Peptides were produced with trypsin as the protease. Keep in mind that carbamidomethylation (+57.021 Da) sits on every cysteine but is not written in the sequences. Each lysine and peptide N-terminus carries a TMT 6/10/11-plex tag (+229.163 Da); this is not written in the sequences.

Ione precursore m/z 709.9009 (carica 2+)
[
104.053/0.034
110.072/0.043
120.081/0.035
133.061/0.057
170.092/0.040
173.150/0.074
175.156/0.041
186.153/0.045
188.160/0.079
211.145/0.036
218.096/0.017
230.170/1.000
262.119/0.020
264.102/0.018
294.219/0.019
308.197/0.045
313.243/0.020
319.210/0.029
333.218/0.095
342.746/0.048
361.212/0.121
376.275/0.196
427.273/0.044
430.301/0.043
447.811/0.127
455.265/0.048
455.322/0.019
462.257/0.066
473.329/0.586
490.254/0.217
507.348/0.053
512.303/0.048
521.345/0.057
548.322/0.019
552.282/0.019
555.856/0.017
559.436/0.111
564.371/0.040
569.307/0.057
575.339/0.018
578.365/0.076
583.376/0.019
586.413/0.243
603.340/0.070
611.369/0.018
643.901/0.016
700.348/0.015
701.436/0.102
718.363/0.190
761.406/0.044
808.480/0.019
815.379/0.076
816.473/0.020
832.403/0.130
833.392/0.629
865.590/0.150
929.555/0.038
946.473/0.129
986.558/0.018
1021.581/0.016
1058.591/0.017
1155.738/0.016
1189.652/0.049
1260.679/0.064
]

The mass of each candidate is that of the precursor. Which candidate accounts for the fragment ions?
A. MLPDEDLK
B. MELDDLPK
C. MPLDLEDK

Choice B (MELDDLPK). Tally of matched b and y ions: 3 for A, 13 for B and 3 for C.

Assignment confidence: almost certain
What each peak is: 376.28 is y1, 473.33 is y2, 586.41 is y3, 701.44 is y4, 816.47 is y5, 929.56 is y6, 1058.59 is y7, 361.21 is b1, 490.25 is b2, 603.34 is b3, 718.36 is b4, 833.39 is b5, 946.47 is b6, 455.32 is y2-18, 700.35 is b4-18, 815.38 is b5-18, 333.22 is a1, 462.26 is a2, 575.34 is a3, 211.15 is int(LP), 104.05 is immonium M, 230.17 is tag ion